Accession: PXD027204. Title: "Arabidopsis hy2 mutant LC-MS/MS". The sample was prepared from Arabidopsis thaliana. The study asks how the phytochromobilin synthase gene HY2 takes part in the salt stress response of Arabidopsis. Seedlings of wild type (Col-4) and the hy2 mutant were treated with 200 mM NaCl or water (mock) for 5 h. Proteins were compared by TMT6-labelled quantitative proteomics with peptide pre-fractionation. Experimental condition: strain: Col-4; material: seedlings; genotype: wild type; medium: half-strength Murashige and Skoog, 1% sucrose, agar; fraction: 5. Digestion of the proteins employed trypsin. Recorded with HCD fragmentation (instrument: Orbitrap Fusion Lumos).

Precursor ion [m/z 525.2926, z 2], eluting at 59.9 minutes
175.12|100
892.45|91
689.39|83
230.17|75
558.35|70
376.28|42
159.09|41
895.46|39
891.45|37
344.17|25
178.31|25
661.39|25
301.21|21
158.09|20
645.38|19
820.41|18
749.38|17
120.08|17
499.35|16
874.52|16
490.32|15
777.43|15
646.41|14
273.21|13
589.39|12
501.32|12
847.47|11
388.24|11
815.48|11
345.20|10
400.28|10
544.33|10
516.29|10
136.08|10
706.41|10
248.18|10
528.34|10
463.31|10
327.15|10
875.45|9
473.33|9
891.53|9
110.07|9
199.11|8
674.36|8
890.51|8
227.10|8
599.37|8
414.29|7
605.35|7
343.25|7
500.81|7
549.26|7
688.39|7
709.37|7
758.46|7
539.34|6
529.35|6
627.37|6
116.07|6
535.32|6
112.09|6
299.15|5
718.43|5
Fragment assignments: y1 at 175.12; b5 at 689.39; cleaved tag at 230.17; b4 at 558.35; imm. W at 159.09; y2-NH3 at 344.17; a5 at 661.39; b1 at 301.21; y1-NH3 at 158.09; y6 at 749.38; a1 at 273.21; b3 at 501.32; b2 at 388.24; precursor-H2O++ at 516.29; a3 at 473.33; y4 at 549.26; imm. R-NH3 at 112.09
Plausible peptides:
#1 (tmt)-ASLGMWR (high)
Chemical formula: C44[13C]4H77N12[15N]O11S; Calculated mass: 1048.5691 Da; Matched intensity: 46%; Cleavages seen: 6 of 6; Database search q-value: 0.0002; Precursor neutral mass: 1048.571 Da; Residues the ladder does not order: none